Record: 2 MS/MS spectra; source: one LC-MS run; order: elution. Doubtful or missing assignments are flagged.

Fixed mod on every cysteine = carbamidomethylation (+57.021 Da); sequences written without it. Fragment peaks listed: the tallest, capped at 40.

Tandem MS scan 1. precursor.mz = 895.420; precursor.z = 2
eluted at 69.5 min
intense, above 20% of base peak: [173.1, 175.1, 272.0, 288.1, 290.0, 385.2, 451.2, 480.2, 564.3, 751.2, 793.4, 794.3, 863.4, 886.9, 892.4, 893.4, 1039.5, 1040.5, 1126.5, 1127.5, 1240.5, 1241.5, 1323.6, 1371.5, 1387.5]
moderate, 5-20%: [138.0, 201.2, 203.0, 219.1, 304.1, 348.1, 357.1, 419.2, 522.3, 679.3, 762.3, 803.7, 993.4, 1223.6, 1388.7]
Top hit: not identified
Observed mass: 1788.825 Da

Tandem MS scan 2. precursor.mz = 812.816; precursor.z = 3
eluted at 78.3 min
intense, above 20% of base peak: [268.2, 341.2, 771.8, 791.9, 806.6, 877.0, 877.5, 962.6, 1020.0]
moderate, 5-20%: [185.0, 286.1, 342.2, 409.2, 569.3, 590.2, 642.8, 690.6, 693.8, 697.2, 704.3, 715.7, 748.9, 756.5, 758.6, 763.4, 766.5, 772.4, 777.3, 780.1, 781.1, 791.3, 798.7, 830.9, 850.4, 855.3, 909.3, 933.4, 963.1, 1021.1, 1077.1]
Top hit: SPTLGLWLQSRWELLLVRLR
Assignment confidence: long shot, 35%
Could also be: something unlisted, likely, 65%
Observed mass: 2435.426 Da
Peak assignments: 185.0 (b2), 268.2 (b3-H2O), 286.1 (b3), 569.3 (b6), 850.4 (b8-H2O), 1020.0 (y16++)

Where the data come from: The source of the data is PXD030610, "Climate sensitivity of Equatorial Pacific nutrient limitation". Protein digestion was performed with trypsin. Run on Orbitrap Fusion, fragmented with HCD. Fragment m/z values are accurate only to about 0.5.